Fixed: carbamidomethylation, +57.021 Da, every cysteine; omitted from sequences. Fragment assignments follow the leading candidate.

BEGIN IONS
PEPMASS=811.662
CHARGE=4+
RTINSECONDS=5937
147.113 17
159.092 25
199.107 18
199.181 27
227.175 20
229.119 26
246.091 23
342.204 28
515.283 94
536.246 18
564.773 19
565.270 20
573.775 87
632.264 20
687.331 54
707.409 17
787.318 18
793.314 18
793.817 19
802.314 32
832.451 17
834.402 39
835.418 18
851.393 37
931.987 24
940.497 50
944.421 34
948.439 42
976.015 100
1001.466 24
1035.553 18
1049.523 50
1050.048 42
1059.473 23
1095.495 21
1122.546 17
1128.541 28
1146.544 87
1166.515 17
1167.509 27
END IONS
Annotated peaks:
147.113	y1+
199.107	internal-PT
199.181	a2+
227.175	b2+
229.119	internal-LD
342.204	b3+
515.283	y5+
564.773	y11-H2O++
565.270	y11-NH3++
573.775	y11++
632.264	internal-PTNFGD
687.331	y7+
707.409	b12++
832.451	b14++
834.402	y8+
931.987	b16-NH3++
940.497	b16++
948.439	y9+
976.015	b17++
1128.541	y11-H2O+
1146.544	y11+
First choice: LLDKFIEDARVLYSSEAFPTNFGDPEAAK (confidence 0.90)
Molecular formula: C148H223N35O47 | Share of listed intensity explained: 63% | Protein: Endopin 1b (SERPINA3-3, A0A452DJA9) | Location: 143-171 | Order taken from the database: K4-L12, Y13-S14, S15-E16, P19-T20, G23-D24, P25-A28

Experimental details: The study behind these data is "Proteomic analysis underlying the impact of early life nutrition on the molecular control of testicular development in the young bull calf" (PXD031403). Sample source (organism): Bos taurus. Recorded for this sample: material: testes parenchyma. The enzyme used for digestion was trypsin. Mass spectrometer Q Exactive, fragmentation HCD.